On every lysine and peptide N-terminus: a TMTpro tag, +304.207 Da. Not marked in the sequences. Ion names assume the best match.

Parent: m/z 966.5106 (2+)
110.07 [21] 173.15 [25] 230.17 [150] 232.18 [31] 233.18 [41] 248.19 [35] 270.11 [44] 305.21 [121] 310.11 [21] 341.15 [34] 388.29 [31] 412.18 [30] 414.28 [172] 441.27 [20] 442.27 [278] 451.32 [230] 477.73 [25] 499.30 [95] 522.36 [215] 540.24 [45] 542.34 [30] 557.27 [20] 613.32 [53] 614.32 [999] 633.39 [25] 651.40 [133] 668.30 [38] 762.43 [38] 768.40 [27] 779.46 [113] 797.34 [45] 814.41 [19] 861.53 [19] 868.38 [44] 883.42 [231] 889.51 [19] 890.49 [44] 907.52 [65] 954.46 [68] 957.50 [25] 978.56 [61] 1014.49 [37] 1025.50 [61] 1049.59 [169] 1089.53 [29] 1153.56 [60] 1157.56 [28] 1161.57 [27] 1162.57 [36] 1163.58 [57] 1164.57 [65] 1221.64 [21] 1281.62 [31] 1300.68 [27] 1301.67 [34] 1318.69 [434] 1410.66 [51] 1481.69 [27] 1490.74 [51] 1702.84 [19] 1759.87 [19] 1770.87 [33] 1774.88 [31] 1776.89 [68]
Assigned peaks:
  451.32 y1
  522.36 y2
  651.40 y3
  779.46 y4
  907.52 y5
  978.56 y6
  1049.59 y7
  1221.64 y9
  1318.69 y10
  1490.74 y12
  442.27 b1
  499.30 b2
  614.32 b3
  768.40 b5
  883.42 b6
  954.46 b7
  477.73 b7²⁺
  1025.50 b8
  1153.56 b9
  1281.62 b10
  1410.66 b11
  1481.69 b12
  633.39 y3-H2O
  762.43 y4-NH3
  889.51 y5-H2O
  890.49 y5-NH3
  1300.68 y10-H2O
  1301.67 y10-NH3
  414.28 a1
  957.50 precursor-H2O²⁺
  270.11 GDP internal
  341.15 PGDA internal
  412.18 PGDAA internal
  540.24 PGDAAQ internal
  110.07 imm H
  305.21 cleaved tag
Top hit: HGDPGDAAQQEAK
Estimated confidence: 99%
Elemental formula: C69[13C]14H132N20[15N]4O28
Mass error: +3.7 ppm
Explained intensity: 79%
Species: Mus musculus
Order not shown by the fragments: none

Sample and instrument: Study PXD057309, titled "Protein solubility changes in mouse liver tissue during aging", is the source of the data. Taxon: Mus musculus. Recorded for this sample: run type: fraction series; material: liver; fraction: 15. Digestion enzyme: trypsin. Run on Orbitrap Exploris 480, fragmented with HCD.